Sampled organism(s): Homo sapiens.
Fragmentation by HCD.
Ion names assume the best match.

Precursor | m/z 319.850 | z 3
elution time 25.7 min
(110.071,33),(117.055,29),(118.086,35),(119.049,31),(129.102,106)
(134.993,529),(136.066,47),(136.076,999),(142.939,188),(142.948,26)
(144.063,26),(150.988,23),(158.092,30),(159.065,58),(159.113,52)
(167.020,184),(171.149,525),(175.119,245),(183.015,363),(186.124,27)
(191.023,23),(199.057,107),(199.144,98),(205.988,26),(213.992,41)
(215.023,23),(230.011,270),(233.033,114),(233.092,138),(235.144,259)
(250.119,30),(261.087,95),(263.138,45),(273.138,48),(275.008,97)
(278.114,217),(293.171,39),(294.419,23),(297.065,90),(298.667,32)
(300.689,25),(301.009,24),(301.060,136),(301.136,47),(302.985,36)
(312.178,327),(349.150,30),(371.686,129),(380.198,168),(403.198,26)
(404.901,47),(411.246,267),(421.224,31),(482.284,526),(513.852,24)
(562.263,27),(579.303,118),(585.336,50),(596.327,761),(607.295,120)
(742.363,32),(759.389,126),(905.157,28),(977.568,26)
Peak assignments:
175.12,y1
312.18,y2
411.25,y3
482.28,y4
596.33,y5
298.67,y5²⁺
759.39,y6
380.20,y6²⁺
199.14,b2
158.09,y1-NH3
579.30,y5-NH3
742.36,y6-NH3
371.69,y6-NH3²⁺
421.22,y7-NH3²⁺
171.15,a2
235.14,internal VY-CO
250.12,internal YN-CO
263.14,internal VY
278.11,internal YN
349.15,internal YNA
110.07,H immonium
136.08,Y immonium
Peptide matches:
1) VVYNAVHR: probable
Formula: C43H68N14O11
Intensity explained: 59%
Cleavages seen: 6 of 7
Taxon: Homo sapiens